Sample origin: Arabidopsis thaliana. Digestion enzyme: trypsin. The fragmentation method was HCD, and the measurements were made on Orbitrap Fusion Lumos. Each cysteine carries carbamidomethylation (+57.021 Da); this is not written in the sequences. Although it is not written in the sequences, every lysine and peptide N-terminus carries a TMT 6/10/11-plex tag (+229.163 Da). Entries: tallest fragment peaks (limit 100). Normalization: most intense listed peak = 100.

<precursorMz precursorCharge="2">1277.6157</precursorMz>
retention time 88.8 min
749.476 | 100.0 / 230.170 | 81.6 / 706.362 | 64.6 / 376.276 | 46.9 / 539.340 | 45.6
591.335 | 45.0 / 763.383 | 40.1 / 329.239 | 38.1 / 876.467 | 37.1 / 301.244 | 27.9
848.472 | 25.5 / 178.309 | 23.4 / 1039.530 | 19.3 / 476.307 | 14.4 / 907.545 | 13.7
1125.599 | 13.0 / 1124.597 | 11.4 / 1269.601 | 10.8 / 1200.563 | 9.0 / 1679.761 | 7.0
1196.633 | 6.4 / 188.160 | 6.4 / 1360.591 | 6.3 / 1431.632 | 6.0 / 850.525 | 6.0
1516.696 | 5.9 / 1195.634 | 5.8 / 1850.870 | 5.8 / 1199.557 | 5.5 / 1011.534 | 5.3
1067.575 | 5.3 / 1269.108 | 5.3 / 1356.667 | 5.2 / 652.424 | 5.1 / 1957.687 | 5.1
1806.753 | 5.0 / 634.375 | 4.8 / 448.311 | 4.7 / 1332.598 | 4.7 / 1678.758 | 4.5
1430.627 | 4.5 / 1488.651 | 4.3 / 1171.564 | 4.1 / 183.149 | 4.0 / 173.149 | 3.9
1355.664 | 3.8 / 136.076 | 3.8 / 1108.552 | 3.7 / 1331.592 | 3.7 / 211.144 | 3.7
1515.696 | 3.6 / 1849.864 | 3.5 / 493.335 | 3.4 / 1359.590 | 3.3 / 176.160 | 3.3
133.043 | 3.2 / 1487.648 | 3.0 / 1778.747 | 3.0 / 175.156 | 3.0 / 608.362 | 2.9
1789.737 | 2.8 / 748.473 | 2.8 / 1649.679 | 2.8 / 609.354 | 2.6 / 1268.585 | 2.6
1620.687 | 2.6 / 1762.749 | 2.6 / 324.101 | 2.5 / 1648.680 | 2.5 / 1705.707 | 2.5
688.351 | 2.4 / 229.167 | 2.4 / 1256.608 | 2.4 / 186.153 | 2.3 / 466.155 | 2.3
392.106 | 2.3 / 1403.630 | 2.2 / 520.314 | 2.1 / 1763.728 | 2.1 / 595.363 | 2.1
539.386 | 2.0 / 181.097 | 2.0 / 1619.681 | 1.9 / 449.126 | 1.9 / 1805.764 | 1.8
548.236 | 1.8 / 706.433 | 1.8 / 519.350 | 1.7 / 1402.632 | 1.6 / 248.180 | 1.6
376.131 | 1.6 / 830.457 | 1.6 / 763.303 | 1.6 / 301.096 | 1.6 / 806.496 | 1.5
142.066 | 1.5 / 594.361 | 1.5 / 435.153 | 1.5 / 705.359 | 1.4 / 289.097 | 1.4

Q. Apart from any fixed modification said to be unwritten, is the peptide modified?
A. No modification to report.

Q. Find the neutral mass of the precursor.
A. It comes to 2553.217 Da, via (m/z − 1.00728) × 2.

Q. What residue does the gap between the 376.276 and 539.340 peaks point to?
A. Observed difference: 163.064. Matching residue: tyrosine (Y). Residue mass: 163.063.

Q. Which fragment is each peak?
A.
  376.28 y1
  539.34 y2
  652.42 y3
  749.48 y4
  850.53 y5
  907.55 y6
  1067.58 y7
  1124.60 y8
  1195.63 y9
  1355.66 y10
  1515.70 y11
  1678.76 y12
  329.24 b1
  476.31 b2
  591.34 b3
  706.36 b4
  763.38 b5
  876.47 b6
  1039.53 b7
  1199.56 b8
  1359.59 b9
  1430.63 b10
  1487.65 b11
  1805.76 b14
  688.35 b4-H2O
  301.24 a1
  448.31 a2
  848.47 a6
  1011.53 a7
  1171.56 a8
  1331.59 a9
  1402.63 a10
  1269.11 parent-NH3++
  183.15 internal-PL-CO
  211.14 internal-PL
  289.10 internal-CAG
  324.10 internal-YC
  376.13 internal-GCGT
  392.11 internal-CCA
  435.15 internal-FDDG
  449.13 internal-CCAG
  133.04 immonium C(cam)
  136.08 immonium Y
  230.17 cleaved tag
  1125.60 y8 13C
  1196.63 y9 13C
  1269.60 parent-NH3++ 13C
  1332.60 a9 13C
  1356.67 y10 13C
  1403.63 a10 13C
  1431.63 b10 13C
  1488.65 b11 13C
  1516.70 y11 13C
  1679.76 y12 13C

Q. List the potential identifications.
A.
#1 VFDDGIYCCAGCGTPLYK: 99%